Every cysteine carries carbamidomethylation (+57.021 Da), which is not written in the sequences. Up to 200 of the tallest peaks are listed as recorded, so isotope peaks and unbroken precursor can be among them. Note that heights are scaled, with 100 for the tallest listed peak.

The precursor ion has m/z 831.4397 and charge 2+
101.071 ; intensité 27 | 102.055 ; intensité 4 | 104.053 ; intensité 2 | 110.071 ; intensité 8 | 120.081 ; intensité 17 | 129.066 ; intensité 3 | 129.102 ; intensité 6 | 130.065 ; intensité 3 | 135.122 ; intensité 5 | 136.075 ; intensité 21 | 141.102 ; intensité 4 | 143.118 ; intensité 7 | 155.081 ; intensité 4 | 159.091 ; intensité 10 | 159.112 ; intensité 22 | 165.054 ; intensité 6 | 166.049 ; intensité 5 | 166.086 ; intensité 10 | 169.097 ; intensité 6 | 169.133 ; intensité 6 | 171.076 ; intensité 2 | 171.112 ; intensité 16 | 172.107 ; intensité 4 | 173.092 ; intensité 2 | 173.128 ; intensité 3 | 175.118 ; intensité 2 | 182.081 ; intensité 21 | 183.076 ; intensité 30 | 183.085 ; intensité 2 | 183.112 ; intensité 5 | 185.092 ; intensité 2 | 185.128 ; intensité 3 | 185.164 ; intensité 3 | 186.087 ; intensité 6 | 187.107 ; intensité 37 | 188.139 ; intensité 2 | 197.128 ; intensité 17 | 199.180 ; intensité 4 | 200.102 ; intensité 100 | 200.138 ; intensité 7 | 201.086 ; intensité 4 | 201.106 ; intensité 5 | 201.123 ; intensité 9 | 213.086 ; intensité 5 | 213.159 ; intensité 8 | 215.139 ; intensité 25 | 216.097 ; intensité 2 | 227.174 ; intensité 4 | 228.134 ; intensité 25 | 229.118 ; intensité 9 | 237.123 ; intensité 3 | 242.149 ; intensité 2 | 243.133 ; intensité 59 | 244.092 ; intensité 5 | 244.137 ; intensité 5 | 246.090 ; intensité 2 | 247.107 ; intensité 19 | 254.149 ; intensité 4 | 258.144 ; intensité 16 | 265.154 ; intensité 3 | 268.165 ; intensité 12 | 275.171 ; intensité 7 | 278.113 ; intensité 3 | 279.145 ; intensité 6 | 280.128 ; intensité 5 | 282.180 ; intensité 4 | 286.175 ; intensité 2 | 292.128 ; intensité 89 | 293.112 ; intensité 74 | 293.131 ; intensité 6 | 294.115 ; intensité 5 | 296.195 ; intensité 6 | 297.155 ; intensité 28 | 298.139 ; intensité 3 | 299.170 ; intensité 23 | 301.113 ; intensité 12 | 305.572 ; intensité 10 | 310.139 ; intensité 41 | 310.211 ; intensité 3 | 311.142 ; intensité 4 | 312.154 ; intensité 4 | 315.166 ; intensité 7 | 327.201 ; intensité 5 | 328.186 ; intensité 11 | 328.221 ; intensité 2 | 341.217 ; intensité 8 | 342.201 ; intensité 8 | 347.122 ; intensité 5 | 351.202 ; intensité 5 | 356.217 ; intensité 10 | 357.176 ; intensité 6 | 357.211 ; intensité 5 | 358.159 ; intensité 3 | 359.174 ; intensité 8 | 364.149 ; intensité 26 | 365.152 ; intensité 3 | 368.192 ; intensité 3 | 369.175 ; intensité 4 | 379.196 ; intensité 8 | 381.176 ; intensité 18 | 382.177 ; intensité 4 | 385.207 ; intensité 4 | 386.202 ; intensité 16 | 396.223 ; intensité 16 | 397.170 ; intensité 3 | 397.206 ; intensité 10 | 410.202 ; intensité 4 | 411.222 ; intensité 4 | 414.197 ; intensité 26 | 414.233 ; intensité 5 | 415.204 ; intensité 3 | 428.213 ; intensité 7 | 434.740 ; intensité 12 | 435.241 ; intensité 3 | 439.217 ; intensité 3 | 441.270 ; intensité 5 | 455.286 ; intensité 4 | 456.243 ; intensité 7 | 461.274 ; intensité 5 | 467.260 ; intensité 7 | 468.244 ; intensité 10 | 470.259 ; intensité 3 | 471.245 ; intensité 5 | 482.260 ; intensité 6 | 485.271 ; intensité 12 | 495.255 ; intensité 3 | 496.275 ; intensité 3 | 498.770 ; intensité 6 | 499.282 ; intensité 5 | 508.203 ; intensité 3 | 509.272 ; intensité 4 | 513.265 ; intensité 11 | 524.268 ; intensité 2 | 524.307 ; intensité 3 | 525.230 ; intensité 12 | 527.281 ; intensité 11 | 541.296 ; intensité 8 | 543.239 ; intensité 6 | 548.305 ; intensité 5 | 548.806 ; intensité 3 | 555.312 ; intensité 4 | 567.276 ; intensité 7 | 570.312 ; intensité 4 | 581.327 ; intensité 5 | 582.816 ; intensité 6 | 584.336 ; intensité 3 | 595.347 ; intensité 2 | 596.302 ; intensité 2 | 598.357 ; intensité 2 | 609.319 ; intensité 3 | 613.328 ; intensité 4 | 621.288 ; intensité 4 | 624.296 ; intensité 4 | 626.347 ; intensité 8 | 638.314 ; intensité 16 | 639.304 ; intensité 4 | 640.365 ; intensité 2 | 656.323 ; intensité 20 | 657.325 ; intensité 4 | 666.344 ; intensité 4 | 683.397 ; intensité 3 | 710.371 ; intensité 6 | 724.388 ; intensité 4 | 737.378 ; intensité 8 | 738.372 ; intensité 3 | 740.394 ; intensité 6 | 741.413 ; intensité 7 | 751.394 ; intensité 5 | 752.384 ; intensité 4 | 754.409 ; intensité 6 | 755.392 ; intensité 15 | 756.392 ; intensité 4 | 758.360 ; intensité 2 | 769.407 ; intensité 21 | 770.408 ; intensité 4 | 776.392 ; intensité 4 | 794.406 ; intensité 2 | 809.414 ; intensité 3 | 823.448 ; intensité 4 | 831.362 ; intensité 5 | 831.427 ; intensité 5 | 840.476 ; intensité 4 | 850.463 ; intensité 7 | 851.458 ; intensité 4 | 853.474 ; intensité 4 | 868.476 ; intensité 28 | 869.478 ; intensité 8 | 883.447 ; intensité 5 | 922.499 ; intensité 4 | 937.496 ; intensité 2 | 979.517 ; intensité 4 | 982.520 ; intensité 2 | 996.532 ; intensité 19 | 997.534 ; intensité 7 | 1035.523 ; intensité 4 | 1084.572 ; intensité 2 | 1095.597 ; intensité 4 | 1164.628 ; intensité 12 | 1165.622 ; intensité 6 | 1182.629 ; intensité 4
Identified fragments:
182.081  y1
310.139  y2
381.176  y3
567.276  y5
666.344  y6
794.406  y7
243.133  b2
356.217  b3
541.296  b5
656.323  b6
769.407  b7
868.476  b8
996.532  b9
1095.597  b10
1182.629  b11
292.128  y2-H2O
293.112  y2-NH3
364.149  y3-NH3
776.392  y7-H2O
524.268  b5-NH3
638.314  b6-H2O
751.394  b7-H2O
752.384  b7-NH3
850.463  b8-H2O
1164.628  b11-H2O
215.139  a2
328.221  a3
741.413  a7
840.476  a8
258.144  internal SVA
268.165  internal VSV-H2O
286.175  internal VSV
297.155  internal QVS-H2O
299.170  internal IGQ
301.113  internal GQD
315.166  internal QVS
327.201  internal VQV
328.186  internal DLV
341.217  internal LVQ
357.176  internal QDL
357.211  internal VSVA
386.202  internal SVAQ
414.197  internal IGQD
414.233  internal VQVS
428.213  internal EIGQ
456.243  internal QDLV
101.071  imm. Q
102.055  imm. E
136.075  imm. Y
183.085  y1 isotope
244.137  b2 isotope
293.131  y2-H2O isotope
294.115  y2-NH3 isotope
311.142  y2 isotope
365.152  y3-NH3 isotope
382.177  y3 isotope
415.204  internal IGQD isotope
657.325  b6 isotope
770.408  b7 isotope
869.478  b8 isotope
997.534  b9 isotope
1165.622  b11-H2O isotope
Putative peptide: LEIGQDLVQVSVAQY (99%)
Matched intensity: 48%; Bond coverage: 12 of 14; Measured neutral mass: 1660.865 Da; Peptide ends: one end was not made by the enzyme; Order not fixed by the main ion series: L1-E2, G4-Q5

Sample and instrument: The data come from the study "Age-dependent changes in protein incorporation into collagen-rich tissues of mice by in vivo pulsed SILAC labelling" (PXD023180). Sample origin: Mus musculus. Sample conditions: treatment: pulsed SILAC heavy lysine diet. Digest: trypsin. Fragmentation used: HCD.